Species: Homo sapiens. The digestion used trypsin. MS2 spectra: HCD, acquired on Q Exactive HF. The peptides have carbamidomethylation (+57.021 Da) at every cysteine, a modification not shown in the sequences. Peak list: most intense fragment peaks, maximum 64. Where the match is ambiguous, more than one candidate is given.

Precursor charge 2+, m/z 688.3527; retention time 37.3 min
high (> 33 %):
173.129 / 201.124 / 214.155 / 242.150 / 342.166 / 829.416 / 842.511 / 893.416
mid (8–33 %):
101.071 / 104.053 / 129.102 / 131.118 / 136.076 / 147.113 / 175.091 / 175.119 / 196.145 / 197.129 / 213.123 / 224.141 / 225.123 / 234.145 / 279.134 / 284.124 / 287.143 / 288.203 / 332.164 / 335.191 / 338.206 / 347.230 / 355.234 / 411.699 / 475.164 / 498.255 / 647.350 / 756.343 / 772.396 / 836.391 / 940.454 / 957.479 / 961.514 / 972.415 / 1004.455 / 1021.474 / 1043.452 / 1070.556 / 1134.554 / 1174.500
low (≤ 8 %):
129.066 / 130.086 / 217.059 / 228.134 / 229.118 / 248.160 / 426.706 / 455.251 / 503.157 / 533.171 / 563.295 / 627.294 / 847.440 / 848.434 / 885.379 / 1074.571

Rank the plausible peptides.
QLLQGGSEQM[+15.9949]LR 0.99

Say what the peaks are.
101.071 -> a1, 104.053 -> imm(M), 175.119 -> y1, 214.155 -> a2, 224.141 -> b2-H2O, 225.123 -> b2-NH3, 242.150 -> b2, 288.203 -> y2, 338.206 -> b3-NH3, 355.234 -> b3, 563.295 -> y4, 772.396 -> y7-CH4SO, 829.416 -> y8-CH4SO, 836.391 -> y7, 893.416 -> y8, 957.479 -> y9-CH4SO, 1004.455 -> y9-NH3, 1021.474 -> y9, 1070.556 -> y10-CH4SO, 1134.554 -> y10

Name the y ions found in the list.
y1, y2, y4, y7, y8, y9 and y10.